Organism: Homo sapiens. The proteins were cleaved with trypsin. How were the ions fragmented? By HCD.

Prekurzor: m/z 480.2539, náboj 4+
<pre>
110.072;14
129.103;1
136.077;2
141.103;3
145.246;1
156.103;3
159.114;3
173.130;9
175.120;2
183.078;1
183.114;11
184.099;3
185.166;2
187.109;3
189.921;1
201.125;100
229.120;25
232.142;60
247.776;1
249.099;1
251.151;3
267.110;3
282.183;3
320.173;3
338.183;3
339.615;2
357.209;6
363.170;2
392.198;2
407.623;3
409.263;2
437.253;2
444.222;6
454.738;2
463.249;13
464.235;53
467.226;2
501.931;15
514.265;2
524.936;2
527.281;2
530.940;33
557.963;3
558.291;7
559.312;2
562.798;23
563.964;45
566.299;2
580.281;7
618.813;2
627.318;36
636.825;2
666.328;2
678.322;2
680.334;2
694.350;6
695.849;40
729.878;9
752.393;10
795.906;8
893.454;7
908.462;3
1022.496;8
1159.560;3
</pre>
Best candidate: DLVSLHEAQPDRLPDGR
Assignment confidence: firm, 99%
Molecular formula: C81H132N26O28 | Monoisotopic mass: 1916.9704 Da | Mass error: +8.4 ppm | Matched intensity: 81% | Bond coverage: 12 of 16 | Source protein: RAS guanyl-releasing protein 4 (RASGRP4, Q8TDF6) | Position in protein: 357-373 | Species: Homo sapiens | Residues the ladder does not order: D1-L2, P10-D11, R12-L13, P14-D15
Fragment annotation:
y1 175.120
y2 232.142
y4 444.222
y6 2+ 357.209
y8 2+ 463.249
y9 2+ 527.281
y10 2+ 562.798
y11 2+ 627.318
y12 2+ 695.849
y12 3+ 464.235
y13 2+ 752.393
y13 3+ 501.931
y14 2+ 795.906
y14 3+ 530.940
y15 3+ 563.964
b2 229.120
y8-NH3 908.462
y8-NH3 2+ 454.738
a2 201.125
internal-VS-CO 159.114
internal-VS 187.109
internal-HE-H2O 249.099
internal-LH 251.151
internal-HE 267.110
internal-SLH-H2O 320.173
internal-SLH 338.183
internal-VSLH 437.253
internal-SLHE 467.226
imm. H 110.072